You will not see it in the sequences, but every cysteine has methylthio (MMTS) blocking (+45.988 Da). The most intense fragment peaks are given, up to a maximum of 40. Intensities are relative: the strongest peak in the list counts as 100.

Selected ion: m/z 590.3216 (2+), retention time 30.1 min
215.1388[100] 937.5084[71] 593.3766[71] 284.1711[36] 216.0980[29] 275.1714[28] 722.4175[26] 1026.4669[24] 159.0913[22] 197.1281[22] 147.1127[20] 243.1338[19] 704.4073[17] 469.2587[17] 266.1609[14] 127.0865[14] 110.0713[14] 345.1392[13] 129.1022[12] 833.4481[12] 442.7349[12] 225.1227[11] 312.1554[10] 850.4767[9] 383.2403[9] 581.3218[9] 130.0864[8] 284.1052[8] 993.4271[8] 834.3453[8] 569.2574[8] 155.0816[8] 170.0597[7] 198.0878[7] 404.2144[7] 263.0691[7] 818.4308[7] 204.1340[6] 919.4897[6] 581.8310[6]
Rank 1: EISQEPLVHK (99%)
Calculated mass: 1178.6295 Da
Error: -0.8 ppm
Explained intensity: 73%
Neutral mass: 1178.629 Da
Residues whose order the peaks leave open: E1-I2, P6-L7
Ion assignments: y1 147.1127; y2 284.1711; y3 383.2403; y5 593.3766; y6 722.4175; y7 850.4767; y8 937.5084; y8^2 469.2587; b2 243.1338; y1-H2O 129.1022; y1-NH3 130.0864; y2-H2O 266.1609; y6-H2O 704.4073; y7-NH3 833.4481; b2-H2O 225.1227; b3-H2O 312.1554; b5-H2O 569.2574; a2 215.1388; p-H2O^2 581.3218; int SQ-H2O 198.0878; int SQ 216.0980; int SQE 345.1392; Imm-H 110.0713

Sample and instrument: The material is from Rattus norvegicus. Sample details: strain: BXH6 recombinant inbred; material: liver; genotype: wild type. The proteins were cleaved with trypsin. Fragmentation: HCD; instrument: Orbitrap Exploris 480.